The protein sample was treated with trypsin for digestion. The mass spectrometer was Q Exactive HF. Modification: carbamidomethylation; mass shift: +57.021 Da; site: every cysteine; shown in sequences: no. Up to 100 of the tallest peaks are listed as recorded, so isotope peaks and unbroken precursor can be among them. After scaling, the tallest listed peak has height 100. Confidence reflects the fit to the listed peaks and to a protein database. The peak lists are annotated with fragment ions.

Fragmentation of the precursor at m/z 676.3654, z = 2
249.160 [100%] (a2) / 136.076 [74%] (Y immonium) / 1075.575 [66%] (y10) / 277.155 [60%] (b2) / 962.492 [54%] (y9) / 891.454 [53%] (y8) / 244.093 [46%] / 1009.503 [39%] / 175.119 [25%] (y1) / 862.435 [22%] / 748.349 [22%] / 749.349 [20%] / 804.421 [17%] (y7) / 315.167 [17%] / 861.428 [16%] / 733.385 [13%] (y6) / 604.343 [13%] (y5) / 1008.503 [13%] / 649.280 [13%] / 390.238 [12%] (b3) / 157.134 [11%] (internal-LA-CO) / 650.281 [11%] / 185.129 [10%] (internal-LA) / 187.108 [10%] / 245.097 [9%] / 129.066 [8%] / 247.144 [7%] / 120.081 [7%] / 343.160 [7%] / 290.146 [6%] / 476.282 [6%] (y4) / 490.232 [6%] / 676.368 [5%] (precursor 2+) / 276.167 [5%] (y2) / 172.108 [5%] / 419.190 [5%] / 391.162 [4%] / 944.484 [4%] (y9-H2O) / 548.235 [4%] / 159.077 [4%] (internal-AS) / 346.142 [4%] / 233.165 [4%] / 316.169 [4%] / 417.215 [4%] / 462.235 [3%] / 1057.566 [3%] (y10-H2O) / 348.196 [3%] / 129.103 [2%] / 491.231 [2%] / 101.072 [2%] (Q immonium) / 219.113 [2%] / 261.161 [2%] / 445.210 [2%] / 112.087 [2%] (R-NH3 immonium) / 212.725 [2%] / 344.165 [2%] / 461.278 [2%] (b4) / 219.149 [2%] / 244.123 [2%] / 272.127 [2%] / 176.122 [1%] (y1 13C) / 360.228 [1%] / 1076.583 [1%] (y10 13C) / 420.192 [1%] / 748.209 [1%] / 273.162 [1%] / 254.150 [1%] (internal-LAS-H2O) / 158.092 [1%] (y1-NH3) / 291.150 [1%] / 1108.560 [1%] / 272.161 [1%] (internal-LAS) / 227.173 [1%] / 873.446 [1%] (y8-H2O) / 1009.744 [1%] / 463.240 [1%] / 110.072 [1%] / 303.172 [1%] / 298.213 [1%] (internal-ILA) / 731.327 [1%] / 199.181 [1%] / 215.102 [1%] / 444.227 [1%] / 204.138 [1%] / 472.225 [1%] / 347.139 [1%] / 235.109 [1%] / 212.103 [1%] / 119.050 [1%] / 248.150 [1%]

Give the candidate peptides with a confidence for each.
1) YILASAEQSLTR, 0.85
2) YLLASAEQSLTR, 0.10
The I/L forms fit the peaks equally well.
Probably co-isolated: AGDVFIVTEEDR, charge 2, m/z 675.83; its peaks: 129.066 = b2; 244.093 = b3; 290.146 = y2; 343.160 = b4; 419.190 = y3; 490.232 = b5; 548.235 = y4; 649.280 = y5; 748.349 = y6; 861.428 = y7; 1008.503 = y8